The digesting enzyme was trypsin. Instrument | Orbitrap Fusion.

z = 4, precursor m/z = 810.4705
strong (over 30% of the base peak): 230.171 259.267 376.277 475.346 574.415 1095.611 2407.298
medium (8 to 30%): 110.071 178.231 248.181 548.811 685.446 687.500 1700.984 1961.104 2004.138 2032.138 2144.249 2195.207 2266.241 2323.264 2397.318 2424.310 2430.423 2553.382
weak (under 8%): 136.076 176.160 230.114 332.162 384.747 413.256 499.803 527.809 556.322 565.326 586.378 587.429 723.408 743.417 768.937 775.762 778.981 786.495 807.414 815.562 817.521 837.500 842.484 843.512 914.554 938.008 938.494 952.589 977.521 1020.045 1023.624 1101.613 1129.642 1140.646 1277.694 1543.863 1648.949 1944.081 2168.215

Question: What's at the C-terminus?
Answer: Residue: lysine (K).

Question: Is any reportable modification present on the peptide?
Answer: Yes. Mods: a TMT 6/10/11-plex tag on the N-terminus, a TMT 6/10/11-plex tag on K1, deamidation on N5, a TMT 6/10/11-plex tag on K8 and a TMT 6/10/11-plex tag on K20.

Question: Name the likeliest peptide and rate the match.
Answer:
1) (+229.16)-K(+229.16)ETYN(+0.98)FTK(+229.16)PYAYAGTQIVVK(+229.16) (98%)

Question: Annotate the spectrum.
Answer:
* 136.076 = Imm-Y
* 230.114 = int. TQ
* 230.171 = tag ion
* 332.162 = int. PYA
* 376.277 = y1
* 475.346 = y2
* 574.415 = y3
* 587.429 = b1
* 687.500 = y4
* 815.562 = y5
* 817.521 = b3
* 842.484 = b8-NH3^2+
* 1095.611 = b5
* 1700.984 = b8
* 1944.081 = b10-NH3
* 1961.104 = b10
* 2004.138 = a11
* 2032.138 = b11
* 2144.249 = y15
* 2195.207 = b12
* 2266.241 = b13
* 2323.264 = b14
* 2407.298 = b15-NH3
* 2424.310 = b15

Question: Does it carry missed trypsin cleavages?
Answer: The sequence shows 1: after K1.